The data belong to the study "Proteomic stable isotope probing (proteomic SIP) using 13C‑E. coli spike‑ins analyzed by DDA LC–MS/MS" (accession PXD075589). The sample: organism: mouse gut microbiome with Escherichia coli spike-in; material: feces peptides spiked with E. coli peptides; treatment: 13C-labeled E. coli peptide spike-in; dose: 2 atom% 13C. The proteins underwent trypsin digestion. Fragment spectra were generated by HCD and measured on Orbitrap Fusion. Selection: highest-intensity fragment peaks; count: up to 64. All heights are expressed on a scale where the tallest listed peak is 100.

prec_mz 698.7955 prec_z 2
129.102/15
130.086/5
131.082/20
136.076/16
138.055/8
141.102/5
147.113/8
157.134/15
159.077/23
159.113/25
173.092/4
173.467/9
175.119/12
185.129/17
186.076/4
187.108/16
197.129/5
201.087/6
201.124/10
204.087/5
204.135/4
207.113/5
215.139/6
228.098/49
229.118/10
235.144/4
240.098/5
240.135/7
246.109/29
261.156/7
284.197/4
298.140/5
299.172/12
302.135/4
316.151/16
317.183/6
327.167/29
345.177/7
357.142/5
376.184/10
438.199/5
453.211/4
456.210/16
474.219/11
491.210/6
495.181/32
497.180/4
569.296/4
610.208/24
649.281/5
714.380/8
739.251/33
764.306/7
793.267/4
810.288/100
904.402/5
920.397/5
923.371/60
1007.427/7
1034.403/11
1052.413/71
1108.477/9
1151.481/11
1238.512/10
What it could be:
* SASVEIAEDC(cam)C(cam)R [0.99]
Modifications: carbamidomethylation on C10 and carbamidomethylation on C11 | Calculated mass: 1395.5759 Da | Error: +0.4 ppm | Cleavages seen: 9 of 11 | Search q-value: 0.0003 | Precursor neutral mass: 1395.576 Da
Fragment matches: 131.082 a2, 157.134 internal-IA-CO, 159.077 b2, 159.113 internal-SV-CO, 173.092 internal-AE-CO, 175.119 y1, 185.129 internal-IA, 187.108 internal-SV, 201.087 internal-AE, 201.124 internal-VE-CO, 228.098 b3-H2O, 229.118 internal-VE, 246.109 b3, 298.140 internal-SVE-H2O, 316.151 internal-SVE, 317.183 a4, 327.167 b4-H2O, 345.177 b4, 456.210 b5-H2O, 474.219 b5, 495.181 y3, 569.296 b6-H2O, 610.208 y4, 739.251 y5, 793.267 y6-NH3, 810.288 y6, 923.371 y7, 1034.403 y8-H2O, 1052.413 y8, 1151.481 y9, 1238.512 y10